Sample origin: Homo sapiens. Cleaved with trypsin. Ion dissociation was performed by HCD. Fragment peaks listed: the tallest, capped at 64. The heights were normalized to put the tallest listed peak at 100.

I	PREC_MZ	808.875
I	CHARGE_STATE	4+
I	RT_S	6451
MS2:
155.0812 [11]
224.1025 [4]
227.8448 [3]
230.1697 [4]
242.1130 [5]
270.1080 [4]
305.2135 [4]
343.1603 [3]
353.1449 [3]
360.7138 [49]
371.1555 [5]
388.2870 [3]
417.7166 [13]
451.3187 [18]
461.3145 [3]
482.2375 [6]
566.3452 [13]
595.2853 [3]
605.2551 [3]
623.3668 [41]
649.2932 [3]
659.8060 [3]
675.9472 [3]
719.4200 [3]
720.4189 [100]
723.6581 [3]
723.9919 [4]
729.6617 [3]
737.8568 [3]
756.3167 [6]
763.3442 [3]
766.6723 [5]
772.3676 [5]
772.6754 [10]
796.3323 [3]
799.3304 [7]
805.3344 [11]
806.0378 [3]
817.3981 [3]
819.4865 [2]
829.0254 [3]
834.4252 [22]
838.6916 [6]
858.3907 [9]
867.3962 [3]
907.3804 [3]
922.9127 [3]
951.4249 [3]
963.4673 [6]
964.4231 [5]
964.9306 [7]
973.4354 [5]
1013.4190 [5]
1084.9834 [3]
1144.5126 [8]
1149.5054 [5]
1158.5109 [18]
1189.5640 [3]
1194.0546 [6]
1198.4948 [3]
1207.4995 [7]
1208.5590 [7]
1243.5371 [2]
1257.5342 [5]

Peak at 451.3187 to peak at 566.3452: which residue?
The peaks are 115.0265 apart, matching aspartate (D) with residue mass 115.0269.

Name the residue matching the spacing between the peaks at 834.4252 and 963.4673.
The interval measures 129.0421 and matches glutamate (E), residue mass 129.0426.

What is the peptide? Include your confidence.
[+304.2071]-REEDEPEERS[+79.9663]GDETPGSEVPGDK[+304.2071]
Confidence: 98%

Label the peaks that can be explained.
[(720.4189, "y4"), (360.7138, "y4^2"), (623.3668, "y3"), (834.4252, "b4"), (451.3187, "y1"), (1158.5109, "b18-H3PO4^2"), (566.3452, "y2"), (417.7166, "b4^2"), (155.0812, "int. PG"), (805.3344, "b18^3"), (858.3907, "b12-H3PO4^2"), (1208.5590, "y20-H3PO4^2"), (1207.4995, "b18^2"), (482.2375, "b5^2"), (963.4673, "b5"), (838.6916, "y20^3"), (371.1555, "int. PGSE"), (973.4354, "b14-H3PO4^2"), (1257.5342, "y20^2"), (242.1130, "int. PGS"), (1013.4190, "b14-H2O^2"), (772.3676, "b10-H3PO4^2"), (270.1080, "int. PGD"), (305.2135, "tag ion"), (224.1025, "int. PGS-H2O"), (605.2551, "b12^3"), (907.3804, "b12^2"), (817.3981, "b4-NH3"), (737.8568, "b9^2"), (343.1603, "int. TPGS"), (659.8060, "b8^2"), (1189.5640, "b7"), (595.2853, "b7^2"), (1198.4948, "b18-H2O^2"), (922.9127, "b13-H3PO4^2"), (461.3145, "b1"), (819.4865, "y5")]

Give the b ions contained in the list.
b1, b4, b5, b7, b8, b9, b12 and b18.

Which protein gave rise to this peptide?
Heterogeneous nuclear ribonucleoprotein U-like protein 2 (HNRNPUL2, Q1KMD3), residues 152 to 174.

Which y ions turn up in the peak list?
y1, y2, y3, y4, y5 and y20.